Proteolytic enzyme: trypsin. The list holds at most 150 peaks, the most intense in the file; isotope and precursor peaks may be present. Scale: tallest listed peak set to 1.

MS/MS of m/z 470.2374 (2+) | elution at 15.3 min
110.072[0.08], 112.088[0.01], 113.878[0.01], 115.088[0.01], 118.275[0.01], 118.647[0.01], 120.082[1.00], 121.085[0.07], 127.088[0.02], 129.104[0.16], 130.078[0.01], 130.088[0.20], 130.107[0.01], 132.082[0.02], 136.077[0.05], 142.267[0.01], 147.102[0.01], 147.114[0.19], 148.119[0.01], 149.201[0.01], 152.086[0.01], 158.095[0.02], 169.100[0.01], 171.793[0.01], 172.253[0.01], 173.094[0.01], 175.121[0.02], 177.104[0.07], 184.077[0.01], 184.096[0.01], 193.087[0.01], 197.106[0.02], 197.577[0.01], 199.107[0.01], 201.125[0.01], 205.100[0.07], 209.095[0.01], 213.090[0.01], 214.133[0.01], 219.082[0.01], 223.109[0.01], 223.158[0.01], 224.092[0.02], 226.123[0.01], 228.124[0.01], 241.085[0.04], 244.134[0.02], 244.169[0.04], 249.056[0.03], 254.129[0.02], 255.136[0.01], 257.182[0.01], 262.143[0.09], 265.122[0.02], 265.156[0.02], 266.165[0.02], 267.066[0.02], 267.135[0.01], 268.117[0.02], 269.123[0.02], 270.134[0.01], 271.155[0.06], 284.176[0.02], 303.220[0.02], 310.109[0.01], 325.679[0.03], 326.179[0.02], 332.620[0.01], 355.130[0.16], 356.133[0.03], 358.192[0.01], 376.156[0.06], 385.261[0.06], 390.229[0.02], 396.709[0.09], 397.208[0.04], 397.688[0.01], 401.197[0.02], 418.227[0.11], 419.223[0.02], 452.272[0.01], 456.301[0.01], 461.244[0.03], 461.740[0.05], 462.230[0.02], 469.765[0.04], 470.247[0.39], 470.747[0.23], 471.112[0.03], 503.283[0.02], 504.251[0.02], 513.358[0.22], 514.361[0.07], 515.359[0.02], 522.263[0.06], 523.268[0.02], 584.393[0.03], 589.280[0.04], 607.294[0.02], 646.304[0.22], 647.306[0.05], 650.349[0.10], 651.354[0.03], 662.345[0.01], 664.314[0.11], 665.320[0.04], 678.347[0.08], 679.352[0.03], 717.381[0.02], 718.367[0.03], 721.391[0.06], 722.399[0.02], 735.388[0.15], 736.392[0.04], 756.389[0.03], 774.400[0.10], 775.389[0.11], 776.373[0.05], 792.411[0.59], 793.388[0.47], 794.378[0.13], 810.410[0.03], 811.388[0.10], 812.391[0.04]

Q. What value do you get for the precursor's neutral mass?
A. 938.460 Da [(m/z − 1.00728) × 2].

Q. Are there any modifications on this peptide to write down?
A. No, none to report.

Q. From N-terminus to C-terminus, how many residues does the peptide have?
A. Number of residues: 8.

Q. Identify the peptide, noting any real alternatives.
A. FGGRPYDK (very high, 98%)

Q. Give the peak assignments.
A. y1 at 147.11, y2 at 262.14, y4 at 522.26, y6 at 735.39, y7 at 792.41, y7^2+ at 396.71, b2 at 205.10, b4 at 418.23, b6 at 678.35, y1-18 at 129.10, y1-17 at 130.09, y2-18 at 244.13, y4-18 at 504.25, y6-18 at 717.38, y6-17 at 718.37, y7-18 at 774.40, y7-17 at 775.39, b4-17 at 401.20, a2 at 177.10, a4 at 390.23, a6 at 650.35, prec-18^2+ at 461.24, prec^2+ at 470.25, int GR at 214.13, int GGR at 271.16, int PYD at 376.16, imm(R-17) at 112.09, imm(F) at 120.08, imm(Y) at 136.08, imm(F) isotope at 121.09, y1-18 isotope at 130.11, y1 isotope at 148.12, y7^2+ isotope at 397.21, prec^2+ isotope at 470.75, y4 isotope at 523.27, a6 isotope at 651.35, b6 isotope at 679.35, y6 isotope at 736.39

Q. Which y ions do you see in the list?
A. y1, y2, y4, y6 and y7.

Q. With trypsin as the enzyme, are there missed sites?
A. No, none.